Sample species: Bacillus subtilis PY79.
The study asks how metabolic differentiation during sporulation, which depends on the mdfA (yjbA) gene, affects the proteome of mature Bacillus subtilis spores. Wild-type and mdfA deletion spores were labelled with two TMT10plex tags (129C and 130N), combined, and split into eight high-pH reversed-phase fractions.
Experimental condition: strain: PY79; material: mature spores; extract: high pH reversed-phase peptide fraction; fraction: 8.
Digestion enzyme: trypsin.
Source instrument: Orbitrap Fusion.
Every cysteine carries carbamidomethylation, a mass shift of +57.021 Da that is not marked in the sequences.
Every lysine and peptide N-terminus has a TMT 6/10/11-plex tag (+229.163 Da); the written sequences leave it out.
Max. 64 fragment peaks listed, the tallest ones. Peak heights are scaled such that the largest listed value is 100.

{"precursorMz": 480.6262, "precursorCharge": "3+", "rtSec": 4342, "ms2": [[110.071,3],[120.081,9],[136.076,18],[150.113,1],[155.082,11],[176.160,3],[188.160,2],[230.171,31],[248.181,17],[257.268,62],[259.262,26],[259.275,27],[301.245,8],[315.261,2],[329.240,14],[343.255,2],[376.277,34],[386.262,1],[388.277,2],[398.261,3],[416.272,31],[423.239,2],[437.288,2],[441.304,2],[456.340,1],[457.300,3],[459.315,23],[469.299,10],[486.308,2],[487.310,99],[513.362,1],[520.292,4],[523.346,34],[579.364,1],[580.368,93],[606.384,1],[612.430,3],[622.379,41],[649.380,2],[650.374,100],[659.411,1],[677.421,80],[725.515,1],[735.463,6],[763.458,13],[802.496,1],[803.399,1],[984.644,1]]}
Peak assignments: 376.277 (y1 +K) | 523.346 (y2 +F) | 580.368 (y3 +G) | 677.421 (y4 +P) | 329.240 (b1 +V) | 416.272 (b2 +S) | 487.310 (b3 +A) | 650.374 (b4 +Y) | 763.458 (b5 +L) | 659.411 (y4-H2O) | 398.261 (b2-H2O) | 469.299 (b3-H2O) | 301.245 (a1) | 388.277 (a2) | 459.315 (a3) | 622.379 (a4) | 735.463 (a5) | 155.082 (internal-PG) | 120.081 (immonium F) | 136.076 (immonium Y) | 230.171 (tag ion)
Best candidate: VSAYLPGFK (very strong, 99%)
Monoisotopic mass: 1438.8590 Da; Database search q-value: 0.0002; Organism: Bacillus subtilis; Precursor neutral mass: 1438.857 Da; Residues the ladder does not order: none